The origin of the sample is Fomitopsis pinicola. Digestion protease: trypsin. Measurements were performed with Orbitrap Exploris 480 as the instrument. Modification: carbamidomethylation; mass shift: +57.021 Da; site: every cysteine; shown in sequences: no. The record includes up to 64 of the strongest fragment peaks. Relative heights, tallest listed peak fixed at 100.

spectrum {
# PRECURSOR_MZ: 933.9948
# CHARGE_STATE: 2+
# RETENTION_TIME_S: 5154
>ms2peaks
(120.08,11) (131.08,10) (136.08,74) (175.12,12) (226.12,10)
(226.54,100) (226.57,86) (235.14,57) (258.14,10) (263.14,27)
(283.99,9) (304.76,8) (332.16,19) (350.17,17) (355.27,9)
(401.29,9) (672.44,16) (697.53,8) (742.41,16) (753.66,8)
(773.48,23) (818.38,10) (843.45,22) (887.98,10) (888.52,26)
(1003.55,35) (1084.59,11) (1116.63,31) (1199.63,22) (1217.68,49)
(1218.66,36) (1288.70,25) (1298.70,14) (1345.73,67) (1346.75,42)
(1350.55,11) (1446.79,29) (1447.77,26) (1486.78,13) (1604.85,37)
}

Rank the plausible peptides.
YVSATGATLDDTTGLLRL, 99%

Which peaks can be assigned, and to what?
401.29 y3 | 672.44 y6 | 773.48 y7 | 888.52 y8 | 1003.55 y9 | 1116.63 y10 | 1217.68 y11 | 1288.70 y12 | 1345.73 y13 | 1446.79 y14 | 1604.85 y16 | 263.14 b2 | 350.17 b3 | 843.45 y17-H2O++ | 332.16 b3-H2O | 235.14 a2 | 258.14 internal-VSA | 136.08 immonium Y

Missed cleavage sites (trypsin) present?
Missed sites: 1, after R17.